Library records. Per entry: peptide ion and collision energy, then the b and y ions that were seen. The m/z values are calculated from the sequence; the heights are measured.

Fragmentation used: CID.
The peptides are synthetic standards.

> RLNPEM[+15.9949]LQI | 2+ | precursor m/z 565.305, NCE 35
[260.160,3] (y2); [270.192,2] (b2); [305.669,1] (b5++); [373.245,3] (y3); [379.187,6] (b6++);
[384.235,26] (b3); [435.729,21] (b7++); [481.288,1] (b4); [499.758,100] (b8++); [520.280,1] (y4);
[610.331,4] (b5); [649.323,1] (y5); [746.375,12] (y6); [757.366,18] (b6); [860.418,1] (y7);
[870.450,11] (b7); [973.502,1] (y8); [998.509,5] (b8)

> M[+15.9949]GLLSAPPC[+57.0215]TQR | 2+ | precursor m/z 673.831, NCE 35
[205.064,2] (b2); [303.178,1] (y2); [318.148,14] (b3); [379.684,1] (y6++); [404.225,2] (y3);
[415.203,1] (y7++); [431.232,9] (b4); [515.261,1] (y9++); [518.264,6] (b5); [564.256,4] (y4);
[589.301,33] (b6); [600.314,3] (y11++); [661.309,6] (y5); [686.354,2] (b7); [758.361,100] (y6);
[783.407,1] (b8); [829.398,19] (y7); [916.431,28] (y8); [943.438,2] (b9); [1029.515,20] (y9);
[1044.485,1] (b10); [1142.599,1] (y10); [1172.544,2] (b11); [1199.620,1] (y11)

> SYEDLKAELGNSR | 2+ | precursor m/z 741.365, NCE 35
[251.103,13] (b2); [262.151,4] (y2); [338.175,1] (y6++); [376.194,5] (y3); [380.145,4] (b3);
[433.215,45] (y4); [437.741,8] (y8++); [494.283,35] (y9++); [495.172,50] (b4); [546.299,90] (y5);
[551.796,30] (y10++); [608.256,36] (b5); [616.318,34] (y11++); [675.342,86] (y6); [697.849,9] (y12++);
[746.379,73] (y7); [807.388,25] (b7); [874.474,100] (y8); [936.431,34] (b8); [987.558,50] (y9);
[1049.515,18] (b9); [1102.585,17] (y10); [1106.536,3] (b10); [1220.579,3] (b11); [1231.628,12] (y11);
[1307.611,2] (b12); [1394.691,1] (y12)

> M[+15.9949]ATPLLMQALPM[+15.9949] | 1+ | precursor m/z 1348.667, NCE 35
[447.227,1] (y4); [530.264,1] (b5); [575.286,1] (y5); [643.348,2] (b6); [706.326,2] (y6);
[774.389,2] (b7); [819.410,1] (y7); [902.447,4] (b8); [932.494,1] (y8); [973.485,14] (b9);
[1029.547,7] (y9); [1086.569,100] (b10); [1130.595,3] (y10); [1183.621,2] (b11); [1201.632,1] (y11)

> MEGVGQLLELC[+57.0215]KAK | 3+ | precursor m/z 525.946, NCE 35
[147.113,1] (y1); [218.150,1] (y2); [261.090,10] (b2); [310.183,1] (y5++); [318.112,1] (b3);
[346.245,1] (y3); [374.705,1] (y6++); [417.180,1] (b4); [431.247,1] (y7++); [474.202,1] (b5);
[487.789,1] (y8++); [506.276,1] (y4); [551.818,1] (y9++); [580.329,13] (y10++); [602.260,1] (b6);
[619.360,1] (y5); [629.863,2] (y11++); [658.374,100] (y12++); [679.844,1] (b12++); [715.344,2] (b7);
[715.363,2] (b13++); [722.895,41] (y13++); [748.402,1] (y6); [828.428,1] (b8); [861.486,1] (y7);
[957.471,1] (b9); [974.570,1] (y8); [1070.555,1] (b10)